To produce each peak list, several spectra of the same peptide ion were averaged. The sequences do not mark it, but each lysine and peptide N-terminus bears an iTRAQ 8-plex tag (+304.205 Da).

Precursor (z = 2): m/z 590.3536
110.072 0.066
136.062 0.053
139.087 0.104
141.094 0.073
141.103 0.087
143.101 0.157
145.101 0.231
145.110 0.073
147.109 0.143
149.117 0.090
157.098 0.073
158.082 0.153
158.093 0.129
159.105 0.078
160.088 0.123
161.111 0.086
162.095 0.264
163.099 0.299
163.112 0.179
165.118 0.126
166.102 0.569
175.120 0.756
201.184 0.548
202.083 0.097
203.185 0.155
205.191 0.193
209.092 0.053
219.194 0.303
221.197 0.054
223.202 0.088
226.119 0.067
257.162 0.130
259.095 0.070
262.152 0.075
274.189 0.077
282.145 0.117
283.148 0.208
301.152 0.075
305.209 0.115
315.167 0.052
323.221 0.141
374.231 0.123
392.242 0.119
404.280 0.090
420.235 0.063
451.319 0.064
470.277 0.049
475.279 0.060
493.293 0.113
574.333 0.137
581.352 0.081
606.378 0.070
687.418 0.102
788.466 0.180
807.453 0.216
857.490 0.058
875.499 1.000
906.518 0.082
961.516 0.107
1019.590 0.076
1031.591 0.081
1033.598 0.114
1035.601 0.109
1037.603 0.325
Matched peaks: y1 +R 175.120, y2 +V 274.189, y5 +SNV 574.333, y6 +I 687.418, y7 +T 788.466, b1 +S 392.242, b2 +T 493.293, b3 +I 606.378, b5 +SN 807.453, b6 +V 906.518, y1-NH3 158.093, y2-NH3 257.162, y4-NH3 470.277, b2-H2O 475.279, parent-H2O^2 581.352, SNV internal 301.152, ISN internal 315.167, intact tag 305.209
Call: STISNVVR, 99%
Chemical formula: C43[13C]7H90N15[15N]O16
Explained intensity: 26%
Backbone bonds with an ion: 6 of 7
Species: Escherichia coli

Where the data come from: Taxonomy: Escherichia coli. Fragmentation by HCD.